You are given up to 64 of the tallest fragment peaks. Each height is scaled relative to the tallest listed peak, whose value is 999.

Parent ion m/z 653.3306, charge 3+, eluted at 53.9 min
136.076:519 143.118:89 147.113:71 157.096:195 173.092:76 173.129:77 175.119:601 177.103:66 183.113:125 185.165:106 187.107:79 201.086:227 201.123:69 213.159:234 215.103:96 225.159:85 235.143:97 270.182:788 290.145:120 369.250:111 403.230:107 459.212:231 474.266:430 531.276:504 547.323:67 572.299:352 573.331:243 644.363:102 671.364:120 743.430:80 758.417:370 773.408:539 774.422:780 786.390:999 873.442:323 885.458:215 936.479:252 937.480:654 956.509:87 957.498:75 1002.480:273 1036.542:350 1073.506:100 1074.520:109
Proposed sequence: RAAC[Carbamidomethyl]IVDVAEDGQVAIDR (99%)
PTMs: carbamidomethylation on C4
Elemental formula: C80H136N26O29S
Bond coverage: 13 of 17
Measured neutral mass: 1956.970 Da
Marked peaks:
- internal AE-CO, 173.092
- y1, 175.119
- internal IV-CO, 185.165
- internal VD-CO, 187.107
- internal AE, 201.086
- internal IV, 213.159
- internal VD, 215.103
- y2, 290.145
- y3, 403.230
- b4, 459.212
- y4, 474.266
- b5, 572.299
- y5, 573.331
- b6, 671.364
- y7, 758.417
- b7, 786.390
- y8, 873.442
- b8, 885.458
- b9, 956.509
- y9, 1002.480
- y10, 1073.506
Likely interfering peptide: GVIVYPEGTLTR [z=2] - b2 157.096, b3 270.182, b4 369.250, y7 773.408, y8 936.479

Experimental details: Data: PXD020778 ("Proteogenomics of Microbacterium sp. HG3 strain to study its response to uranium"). The origin of the sample is Microbacterium sp. Experimental condition: strain: HG3. Protease: trypsin. Instrument for these spectra: Q Exactive HF.